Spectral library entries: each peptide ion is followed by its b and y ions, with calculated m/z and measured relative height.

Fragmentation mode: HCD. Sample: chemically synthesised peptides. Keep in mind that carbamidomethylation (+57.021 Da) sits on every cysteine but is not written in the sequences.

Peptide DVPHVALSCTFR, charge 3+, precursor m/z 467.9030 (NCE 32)
    175.119/28 "y1"
    215.103/31 "b2"
    292.136/9 "y4++"
    322.187/25 "y2"
    423.235/72 "y3"
    449.214/16 "b4"
    545.777/47 "y9++"
    548.283/22 "b5"
    583.266/59 "y4"
    594.303/28 "y10++"
    619.320/44 "b6"
    670.298/81 "y5"
    732.404/9 "b7"
    783.382/31 "y6"
    854.419/100 "y7"
    953.487/88 "y8"
    1090.546/6 "y9"

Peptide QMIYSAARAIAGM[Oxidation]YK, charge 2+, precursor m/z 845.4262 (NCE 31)
    147.113/67 "y1"
    260.106/100 "b2"
    310.176/67 "y2"
    373.190/67 "b3"
    514.233/11 "y4"
    585.270/33 "y5"
    659.335/11 "y12++"
    715.877/11 "y13++"
    921.461/11 "b8"
    925.492/44 "y8"
    1105.582/44 "b10"
    1154.599/33 "y11"
    1176.619/44 "b11"
    1233.641/89 "b12"
    1317.662/56 "y12"
    1380.676/11 "b13"
    1430.746/33 "y13"

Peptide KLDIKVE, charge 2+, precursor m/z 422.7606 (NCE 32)
    148.060/100 "y1"
    242.186/70 "b2"
    247.129/48 "y2"
    349.234/9 "b6++"
    357.213/57 "b3"
    375.224/87 "y3"
    470.297/65 "b4"
    488.308/48 "y4"
    598.392/48 "b5"
    603.335/65 "y5"
    697.461/13 "b6"
    716.419/52 "y6"

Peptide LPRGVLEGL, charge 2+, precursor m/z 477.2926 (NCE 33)
    132.102/62 "y1"
    189.123/71 "y2"
    262.171/2 "b5++"
    318.166/2 "y3"
    318.713/2 "b6++"
    367.245/6 "b3"
    383.235/2 "b7++"
    411.745/2 "b8++"
    420.751/1 "y8++"
    424.267/3 "b4"
    523.335/40 "b5"
    636.419/62 "b6"
    743.441/4 "y7"
    765.462/100 "b7"
    822.483/69 "b8"
    840.494/28 "y8"

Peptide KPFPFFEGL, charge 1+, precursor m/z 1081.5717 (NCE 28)
    226.155/6 "b2"
    318.166/2 "y3"
    373.223/21 "b3"
    465.234/7 "y4"
    470.276/5 "b4"
    612.303/2 "y5"
    617.345/18 "b5"
    709.356/100 "y6"
    764.413/23 "b6"
    856.424/33 "y7"
    893.456/42 "b7"
    950.477/10 "b8"
    953.477/30 "y8"

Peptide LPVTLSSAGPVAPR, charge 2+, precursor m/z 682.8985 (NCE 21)
    175.119/2 "y1"
    211.144/21 "b2"
    272.172/39 "y2"
    310.213/30 "b3"
    343.209/23 "y3"
    411.260/29 "b4"
    477.772/2 "y10++"
    524.344/40 "b5"
    528.296/1 "y11++"
    539.330/37 "y5"
    577.830/7 "y12++"
    596.352/76 "y6"
    611.376/21 "b6"
    626.356/68 "y13++"
    667.389/40 "y7"
    698.408/12 "b7"
    754.421/43 "y8"
    769.445/31 "b8"
    826.467/19 "b9"
    841.453/100 "y9"
    954.537/28 "y10"
    1022.588/16 "b11"
    1055.584/50 "y11"
    1093.625/21 "b12"
    1154.653/18 "y12"
    1251.706/1 "y13"

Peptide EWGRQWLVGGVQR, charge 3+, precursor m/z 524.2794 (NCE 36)
    175.119/14 "y1"
    303.178/5 "y2"
    402.246/3 "y3"
    459.267/11 "y4"
    516.289/100 "y5"
    528.275/7 "b8++"
    529.252/5 "b4"
    615.357/68 "y6"
    628.355/23 "y11++"
    657.310/6 "b5"
    721.394/4 "y12++"
    728.441/11 "y7"
    843.390/12 "b6"
    914.521/2 "y8"
    956.474/8 "b7"
    1042.579/2 "y9"

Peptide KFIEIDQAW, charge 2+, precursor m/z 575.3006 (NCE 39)
    205.097/100 "y1"
    276.134/29 "y2"
    276.171/9 "b2"
    373.708/1 "b6++"
    389.255/19 "b3"
    518.297/25 "b4"
    631.381/20 "b5"
    746.408/20 "b6"
    874.467/8 "b7"
    945.504/4 "b8"

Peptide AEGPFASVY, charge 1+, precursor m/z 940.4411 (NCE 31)
    201.087/21 "b2"
    258.108/55 "b3"
    355.161/16 "b4"
    502.230/99 "b5"
    573.267/100 "b6"
    660.299/46 "b7"
    683.340/25 "y6"
    759.367/22 "b8"

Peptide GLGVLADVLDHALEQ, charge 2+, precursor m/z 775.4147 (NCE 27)
    147.076/32 "y1"
    171.113/19 "b2"
    228.134/63 "b3"
    276.119/21 "y2"
    327.203/83 "b4"
    389.203/3 "y3"
    440.287/27 "b5"
    511.324/17 "b6"
    545.798/8 "b11++"
    581.317/13 "b12++"
    597.299/15 "y5"
    612.317/4 "y11++"
    626.351/9 "b7"
    637.859/4 "b13++"
    702.380/10 "b14++"
    712.326/15 "y6"
    725.419/9 "b8"
    825.410/23 "y7"
    838.503/3 "b9"
    924.479/18 "y8"
    953.530/2 "b10"
    1039.505/49 "y9"
    1090.589/7 "b11"
    1110.543/87 "y10"
    1161.626/28 "b12"
    1223.627/100 "y11"
    1274.710/55 "b13"
    1322.695/3 "y12"
    1379.717/13 "y13"
    1403.753/37 "b14"

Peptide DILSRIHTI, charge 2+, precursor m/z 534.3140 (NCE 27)
    132.102/11 "y1"
    229.118/52 "b2"
    233.150/48 "y2"
    342.202/7 "b3"
    370.208/15 "y3"
    418.243/52 "b7++"
    420.259/33 "y7++"
    468.767/89 "b8++"
    476.801/11 "y8++"
    585.336/15 "b5"
    639.394/7 "y5"
    698.420/37 "b6"
    726.426/70 "y6"
    835.478/59 "b7"
    839.510/100 "y7"

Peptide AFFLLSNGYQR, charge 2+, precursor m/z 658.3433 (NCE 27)
    175.119/6 "y1"
    219.113/36 "b2"
    303.178/4 "y2"
    319.156/3 "y5++"
    366.181/59 "b3"
    419.214/4 "y7++"
    466.241/3 "y3"
    475.756/3 "y8++"
    479.265/24 "b4"
    523.262/13 "y4"
    549.291/10 "y9++"
    592.349/6 "b5"
    637.305/25 "y5"
    679.381/1 "b6"
    724.337/100 "y6"
    837.421/85 "y7"
    950.505/42 "y8"
    1097.574/26 "y9"

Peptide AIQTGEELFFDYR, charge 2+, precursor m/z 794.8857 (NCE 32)
    175.119/8 "y1"
    185.128/21 "b2"
    313.187/17 "b3"
    338.182/100 "y2"
    414.235/5 "b4"
    453.209/13 "y3"
    600.278/22 "y4"
    729.341/2 "b7"
    747.346/36 "y5"
    860.430/25 "y6"
    989.473/24 "y7"
    1118.515/12 "y8"
    1175.537/44 "y9"
    1276.584/54 "y10"
    1404.643/10 "y11"

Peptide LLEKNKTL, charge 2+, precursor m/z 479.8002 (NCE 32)
    132.102/14 "y1"
    227.175/50 "b2"
    233.150/22 "y2"
    361.245/12 "y3"
    366.716/15 "y6++"
    414.253/35 "b7++"
    423.258/75 "y7++"
    475.287/15 "y4"
    603.382/30 "y5"
    732.425/100 "y6"
    845.509/49 "y7"